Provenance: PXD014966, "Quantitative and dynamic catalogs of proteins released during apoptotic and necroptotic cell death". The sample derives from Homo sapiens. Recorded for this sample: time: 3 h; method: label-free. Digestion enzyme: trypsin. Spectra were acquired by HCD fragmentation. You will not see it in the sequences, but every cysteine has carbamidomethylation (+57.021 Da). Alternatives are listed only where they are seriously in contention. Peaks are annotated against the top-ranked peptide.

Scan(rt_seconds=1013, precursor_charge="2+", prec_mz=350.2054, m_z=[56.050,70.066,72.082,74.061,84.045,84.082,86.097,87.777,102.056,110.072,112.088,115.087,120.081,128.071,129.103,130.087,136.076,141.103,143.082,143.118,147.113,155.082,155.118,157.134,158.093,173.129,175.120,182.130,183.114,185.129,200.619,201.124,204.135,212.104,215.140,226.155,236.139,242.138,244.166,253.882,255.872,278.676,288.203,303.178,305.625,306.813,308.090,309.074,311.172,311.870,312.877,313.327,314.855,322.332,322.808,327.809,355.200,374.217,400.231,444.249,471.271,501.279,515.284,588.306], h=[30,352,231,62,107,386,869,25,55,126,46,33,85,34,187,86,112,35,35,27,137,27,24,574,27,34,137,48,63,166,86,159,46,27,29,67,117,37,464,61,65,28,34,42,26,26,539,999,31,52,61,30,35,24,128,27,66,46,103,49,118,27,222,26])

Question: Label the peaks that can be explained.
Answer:
y1 +K	147.11
y2 +P	244.17
y4 +AE	444.25
y5 +A	515.28
b2 +AL	185.13
y1-H2O	129.10
y1-NH3	130.09
y2-H2O	226.16
y3-H2O	355.20
a2	157.13
imm(P)	70.07
imm(E-H2O)	84.05
imm(K-NH3)	84.08
imm(L/I)	86.10
imm(E)	102.06

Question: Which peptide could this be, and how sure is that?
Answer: ALAAEPK (confidence 90%)